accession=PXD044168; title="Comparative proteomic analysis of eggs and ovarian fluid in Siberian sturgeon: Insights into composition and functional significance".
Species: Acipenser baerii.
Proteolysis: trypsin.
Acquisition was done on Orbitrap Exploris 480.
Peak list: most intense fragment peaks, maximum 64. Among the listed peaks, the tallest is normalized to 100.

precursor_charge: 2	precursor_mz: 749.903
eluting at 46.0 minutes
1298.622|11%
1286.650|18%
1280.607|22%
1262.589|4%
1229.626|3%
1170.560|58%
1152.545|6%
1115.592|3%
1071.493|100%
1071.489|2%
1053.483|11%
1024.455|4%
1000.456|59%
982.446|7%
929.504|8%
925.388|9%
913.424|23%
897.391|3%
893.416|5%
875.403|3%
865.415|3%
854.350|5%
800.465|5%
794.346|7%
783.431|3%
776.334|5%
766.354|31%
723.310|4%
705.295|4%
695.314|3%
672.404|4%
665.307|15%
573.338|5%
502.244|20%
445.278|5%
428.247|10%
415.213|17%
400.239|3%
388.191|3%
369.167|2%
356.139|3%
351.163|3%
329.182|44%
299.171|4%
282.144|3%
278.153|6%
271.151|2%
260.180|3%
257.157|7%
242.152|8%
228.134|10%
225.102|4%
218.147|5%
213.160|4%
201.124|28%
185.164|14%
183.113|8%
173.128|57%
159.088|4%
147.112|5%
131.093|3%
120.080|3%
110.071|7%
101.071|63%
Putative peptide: LVGGGWEQVQGQLK
Estimated confidence: highly likely, 90%
Modified residues: none | Calculated monoisotopic mass: 1497.7940 Da | Share of listed intensity explained: 19% | Cleavages seen: 9 of 13 | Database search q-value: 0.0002
Labelled peaks:
1298.622|11% "unassigned"
1286.650|18% "y12+"
1280.607|22% "unassigned"
1262.589|4% "unassigned"
1229.626|3% "y11+"
1170.560|58% "unassigned"
1152.545|6% "unassigned"
1115.592|3% "y9+"
1071.493|100% "unassigned"
1071.489|2% "unassigned"
1053.483|11% "unassigned"
1024.455|4% "unassigned"
1000.456|59% "unassigned"
982.446|7% "unassigned"
929.504|8% "y8+"
925.388|9% "unassigned"
913.424|23% "unassigned"
897.391|3% "unassigned"
893.416|5% "unassigned"
875.403|3% "unassigned"
865.415|3% "unassigned"
854.350|5% "unassigned"
800.465|5% "y7+"
794.346|7% "unassigned"
783.431|3% "y7-NH3+"
776.334|5% "unassigned"
766.354|31% "unassigned"
723.310|4% "unassigned"
705.295|4% "unassigned"
695.314|3% "unassigned"
672.404|4% "y6+"
665.307|15% "unassigned"
573.338|5% "y5+"
502.244|20% "unassigned"
445.278|5% "y4+"
428.247|10% "y4-NH3+"
415.213|17% "unassigned"
400.239|3% "unassigned"
388.191|3% "unassigned"
369.167|2% "unassigned"
356.139|3% "unassigned"
351.163|3% "unassigned"
329.182|44% "unassigned"
299.171|4% "unassigned"
282.144|3% "unassigned"
278.153|6% "unassigned"
271.151|2% "unassigned"
260.180|3% "unassigned"
257.157|7% "unassigned"
242.152|8% "unassigned"
228.134|10% "unassigned"
225.102|4% "unassigned"
218.147|5% "unassigned"
213.160|4% "b2+"
201.124|28% "unassigned"
185.164|14% "a2+"
183.113|8% "unassigned"
173.128|57% "unassigned"
159.088|4% "unassigned"
147.112|5% "y1+"
131.093|3% "unassigned"
120.080|3% "unassigned"
110.071|7% "unassigned"
101.071|63% "imm. Q"